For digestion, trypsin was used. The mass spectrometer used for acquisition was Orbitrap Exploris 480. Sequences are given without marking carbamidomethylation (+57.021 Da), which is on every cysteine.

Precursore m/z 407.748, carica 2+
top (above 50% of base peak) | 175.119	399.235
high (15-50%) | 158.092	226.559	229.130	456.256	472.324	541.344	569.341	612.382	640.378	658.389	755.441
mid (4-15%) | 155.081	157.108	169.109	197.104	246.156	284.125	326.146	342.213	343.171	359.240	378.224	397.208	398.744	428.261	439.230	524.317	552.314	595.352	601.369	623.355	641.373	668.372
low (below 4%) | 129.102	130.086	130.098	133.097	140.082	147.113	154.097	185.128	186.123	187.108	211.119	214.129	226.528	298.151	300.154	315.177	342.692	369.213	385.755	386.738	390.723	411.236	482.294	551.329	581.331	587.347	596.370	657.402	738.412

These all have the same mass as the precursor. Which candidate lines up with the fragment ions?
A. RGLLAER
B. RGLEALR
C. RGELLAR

The answer is C, RGELLAR. The b and y ion matches total 5 for A, 7 for B and 11 for C.

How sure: confident
Labelled peaks:
mz,ion
175.119,y1
246.156,y2
359.240,y3
472.324,y4
601.369,y5
658.389,y6
214.129,b2
343.171,b3
456.256,b4
569.341,b5
640.378,b6
157.108,y1-H2O
158.092,y1-NH3
229.130,y2-NH3
342.213,y3-NH3
197.104,b2-NH3
326.146,b3-NH3
439.230,b4-NH3
551.329,b5-H2O
552.314,b5-NH3
623.355,b6-NH3
315.177,a3
428.261,a4
541.344,a5
612.382,a6
398.744,precursor-H2O++
399.235,precursor-NH3++
185.128,internal-LA
300.154,internal-GEL